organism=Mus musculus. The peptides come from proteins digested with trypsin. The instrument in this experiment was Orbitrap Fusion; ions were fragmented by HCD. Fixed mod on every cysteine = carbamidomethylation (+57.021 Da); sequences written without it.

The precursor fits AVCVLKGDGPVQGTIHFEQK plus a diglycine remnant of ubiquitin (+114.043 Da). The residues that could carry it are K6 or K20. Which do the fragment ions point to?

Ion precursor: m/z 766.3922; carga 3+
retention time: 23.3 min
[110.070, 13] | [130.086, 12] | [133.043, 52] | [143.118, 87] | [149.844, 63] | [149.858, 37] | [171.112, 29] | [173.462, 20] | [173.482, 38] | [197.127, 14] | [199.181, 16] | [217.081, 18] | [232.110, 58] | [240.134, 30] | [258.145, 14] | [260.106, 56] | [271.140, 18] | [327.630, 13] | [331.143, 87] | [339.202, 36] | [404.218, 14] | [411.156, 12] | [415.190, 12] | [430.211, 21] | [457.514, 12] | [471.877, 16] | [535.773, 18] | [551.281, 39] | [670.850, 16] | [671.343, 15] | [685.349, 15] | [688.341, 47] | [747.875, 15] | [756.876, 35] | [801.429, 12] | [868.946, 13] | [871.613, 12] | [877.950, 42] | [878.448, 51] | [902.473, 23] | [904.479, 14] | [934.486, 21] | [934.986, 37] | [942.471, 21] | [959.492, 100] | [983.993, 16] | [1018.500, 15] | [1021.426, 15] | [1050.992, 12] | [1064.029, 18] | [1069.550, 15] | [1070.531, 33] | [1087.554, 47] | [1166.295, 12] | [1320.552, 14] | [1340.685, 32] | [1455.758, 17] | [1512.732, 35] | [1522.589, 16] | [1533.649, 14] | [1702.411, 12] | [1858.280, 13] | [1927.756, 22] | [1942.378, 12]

The modification lies on K6, hence AVCVLK(+114.04)GDGPVQGTIHFEQK. K6 fits y5 at 688.341, y8 at 959.492 and y9 at 1087.554; the alternative, K20, fails to.

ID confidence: 0.99
Peak identities:
ion	m/z
y8	959.492
a2	143.118
b3	331.143
int(VC-CO)	232.110
int(VC)	260.106
Imm-C(cam)	133.043
y15²⁺+i	878.448
y5	688.341
y9	1087.554
y15²⁺	877.950
y4	551.281
y16²⁺+i	934.986
y14²⁺	756.876
y14	1512.732
y9-NH3	1070.531
y12	1340.685
b2	171.112
y7	902.473
b4	430.211
y8-NH3	942.471
y16²⁺	934.486
y18²⁺	1064.029
y9-NH3²⁺	535.773
y12²⁺	670.850
y14-H2O²⁺	747.875
y9-H2O	1069.550
y2-NH3	258.145
y3	404.218
int(PV)	197.127
y15-H2O²⁺	868.946
Imm-H	110.070
y1-NH3	130.086
y6	801.429
int(K(+114.04)GD)	415.190